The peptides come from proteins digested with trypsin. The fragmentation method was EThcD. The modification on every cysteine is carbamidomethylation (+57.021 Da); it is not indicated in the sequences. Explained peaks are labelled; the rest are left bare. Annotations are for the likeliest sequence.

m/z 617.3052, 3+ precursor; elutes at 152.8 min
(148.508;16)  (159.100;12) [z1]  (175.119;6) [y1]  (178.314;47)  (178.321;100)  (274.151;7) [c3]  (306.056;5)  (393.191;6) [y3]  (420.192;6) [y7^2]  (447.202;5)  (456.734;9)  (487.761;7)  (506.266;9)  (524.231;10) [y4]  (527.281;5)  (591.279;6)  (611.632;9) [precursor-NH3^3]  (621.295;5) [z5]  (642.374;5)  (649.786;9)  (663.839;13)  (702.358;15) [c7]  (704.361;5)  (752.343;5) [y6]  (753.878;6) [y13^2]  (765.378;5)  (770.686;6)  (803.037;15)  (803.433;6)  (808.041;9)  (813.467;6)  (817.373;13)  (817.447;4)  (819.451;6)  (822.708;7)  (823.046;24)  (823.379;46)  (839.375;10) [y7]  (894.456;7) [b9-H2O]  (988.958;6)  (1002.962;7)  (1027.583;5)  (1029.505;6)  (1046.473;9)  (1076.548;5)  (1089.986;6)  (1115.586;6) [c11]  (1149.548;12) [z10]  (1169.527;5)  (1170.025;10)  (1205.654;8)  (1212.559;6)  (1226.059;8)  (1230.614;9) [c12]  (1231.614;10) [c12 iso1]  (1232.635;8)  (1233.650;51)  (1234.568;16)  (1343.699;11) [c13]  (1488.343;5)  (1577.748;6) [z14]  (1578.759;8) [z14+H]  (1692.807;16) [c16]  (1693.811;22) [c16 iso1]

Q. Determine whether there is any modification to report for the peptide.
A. Yes, the following: oxidation on M16.

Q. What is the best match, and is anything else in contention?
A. AANSPMLQVVSDLMAM(+15.99)R (prob. 95%); else AANSPMLQVVSDLM(+15.99)AMR (prob. 5%)